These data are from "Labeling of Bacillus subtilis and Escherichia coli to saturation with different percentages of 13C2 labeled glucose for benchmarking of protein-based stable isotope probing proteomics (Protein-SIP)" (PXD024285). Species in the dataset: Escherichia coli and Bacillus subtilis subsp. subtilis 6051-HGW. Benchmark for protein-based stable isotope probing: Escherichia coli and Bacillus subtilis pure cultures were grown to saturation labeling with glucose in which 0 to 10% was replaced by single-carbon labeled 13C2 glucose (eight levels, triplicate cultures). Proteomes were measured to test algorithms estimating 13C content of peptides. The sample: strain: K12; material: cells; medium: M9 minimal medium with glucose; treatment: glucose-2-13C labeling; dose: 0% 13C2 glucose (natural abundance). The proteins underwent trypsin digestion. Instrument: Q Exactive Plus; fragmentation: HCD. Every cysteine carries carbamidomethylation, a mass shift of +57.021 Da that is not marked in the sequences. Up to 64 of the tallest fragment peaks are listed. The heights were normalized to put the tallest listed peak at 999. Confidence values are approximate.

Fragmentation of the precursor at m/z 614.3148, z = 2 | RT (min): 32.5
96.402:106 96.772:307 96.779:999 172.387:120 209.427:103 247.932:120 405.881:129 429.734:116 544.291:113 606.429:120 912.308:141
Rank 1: QKNAQNPYHK
Conf.: about even, 60%
Lower-ranked matches: other [about even, 40%]
Ions assigned: 544.291 is y_4